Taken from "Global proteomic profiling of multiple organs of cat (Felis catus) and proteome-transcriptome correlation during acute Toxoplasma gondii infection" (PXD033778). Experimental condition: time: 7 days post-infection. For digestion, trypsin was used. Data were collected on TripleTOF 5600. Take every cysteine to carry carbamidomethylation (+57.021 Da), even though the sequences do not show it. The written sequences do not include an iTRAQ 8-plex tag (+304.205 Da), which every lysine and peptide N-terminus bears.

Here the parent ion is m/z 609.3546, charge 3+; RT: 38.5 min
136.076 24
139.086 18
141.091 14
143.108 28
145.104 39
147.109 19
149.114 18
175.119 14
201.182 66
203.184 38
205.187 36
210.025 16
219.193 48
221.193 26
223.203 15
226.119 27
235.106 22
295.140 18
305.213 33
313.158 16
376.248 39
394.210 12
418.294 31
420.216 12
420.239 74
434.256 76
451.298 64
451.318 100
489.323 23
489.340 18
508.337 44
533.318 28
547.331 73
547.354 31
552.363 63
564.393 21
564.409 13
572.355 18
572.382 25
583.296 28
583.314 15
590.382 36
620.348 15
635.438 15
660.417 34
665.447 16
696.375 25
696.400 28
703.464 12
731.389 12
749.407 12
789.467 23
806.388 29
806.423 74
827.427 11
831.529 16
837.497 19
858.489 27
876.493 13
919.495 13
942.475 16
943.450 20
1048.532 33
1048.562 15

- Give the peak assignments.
  y1 +K: 451.318
y2 +T: 552.363
y3 +I: 665.447
b1 +L: 418.294
b2 +D: 533.318
b3 +S: 620.348
b4 +E: 749.407
b5 +G: 806.423
b6 +I: 919.495
b7 +E: 1048.532
y10-NH3++: 696.375
b4-H2O: 731.389
intact tag: 305.213

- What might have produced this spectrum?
  LDSEGIELITK, very likely

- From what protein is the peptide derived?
  Cyclin dependent kinase 17 (CDK17, A0ABI7Y437), residues 686 to 696.

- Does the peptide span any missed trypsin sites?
  No.

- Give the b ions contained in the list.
  b1, b2, b3, b4, b5, b6 and b7.

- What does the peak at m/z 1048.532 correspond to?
  The peak at m/z 1048.532 comes from b7, that is, the first 7 residues (LDSEGIE), charge 1+.